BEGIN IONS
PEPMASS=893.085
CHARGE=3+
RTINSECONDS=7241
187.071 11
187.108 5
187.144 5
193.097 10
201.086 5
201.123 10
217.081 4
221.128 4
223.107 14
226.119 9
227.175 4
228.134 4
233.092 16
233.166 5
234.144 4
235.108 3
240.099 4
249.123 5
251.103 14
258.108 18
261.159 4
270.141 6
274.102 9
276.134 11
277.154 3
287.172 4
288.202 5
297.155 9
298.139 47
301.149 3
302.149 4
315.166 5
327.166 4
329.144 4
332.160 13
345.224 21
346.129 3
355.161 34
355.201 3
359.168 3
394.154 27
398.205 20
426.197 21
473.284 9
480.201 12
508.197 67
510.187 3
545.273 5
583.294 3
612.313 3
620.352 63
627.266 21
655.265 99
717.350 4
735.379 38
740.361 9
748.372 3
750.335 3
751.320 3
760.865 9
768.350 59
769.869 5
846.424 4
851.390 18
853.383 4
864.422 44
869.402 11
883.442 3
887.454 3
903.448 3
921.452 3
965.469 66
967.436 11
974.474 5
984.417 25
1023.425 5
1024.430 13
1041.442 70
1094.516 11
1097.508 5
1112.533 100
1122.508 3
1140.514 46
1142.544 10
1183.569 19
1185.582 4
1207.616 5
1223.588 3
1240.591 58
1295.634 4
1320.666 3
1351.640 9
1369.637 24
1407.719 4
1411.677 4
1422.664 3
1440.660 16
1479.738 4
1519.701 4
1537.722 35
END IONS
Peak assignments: y9 (1112.533), b5 (655.265), b9 (1041.442), b4 (508.197), y8 (965.469), y5 (620.352), b6 (768.350), y11 (1240.591), internal PAE (298.139), b10 (1140.514), y7 (864.422), y6 (735.379), y14 (1537.722), internal PAEG (355.161), b3 (394.154), b8 (984.417), y12 (1369.637), b7-18(2+) (426.197), y3 (345.224), a5 (627.266), y10 (1183.569), internal AEG (258.108), b7-18 (851.390), y13 (1440.660), b9-17 (1024.430), a4 (480.201), internal FQ (276.134), b7 (869.402), internal EG (187.071), y9-18 (1094.516), y21(2+) (1142.544), y4 (473.284), y12-18 (1351.640), y14-17(2+) (760.865), internal TDG (274.102), y2 (288.202), b9-18 (1023.425), internal FL-28 (233.166), internal AE (201.086), internal FT (249.123), internal AEGA (329.144), internal FT-28 (221.128), internal TD (217.081), internal FL (261.159), internal AEG-18 (240.099), y14-18 (1519.701), b6-17 (751.320), y10-18(2+) (583.294), b10-18 (1122.508), y13-18 (1422.664), b6-18 (750.335)
Best match: C(pyrocam)LHNFLTDGVPAEGAFTEDFQGLR
Confidence in the match: medium
Other candidates: none close

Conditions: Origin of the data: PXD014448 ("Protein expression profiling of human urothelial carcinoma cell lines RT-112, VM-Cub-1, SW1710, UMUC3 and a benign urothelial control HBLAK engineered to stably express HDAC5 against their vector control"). Organism(s): Homo sapiens. Digestion protease: trypsin. How were the spectra acquired? On Q Exactive, using HCD.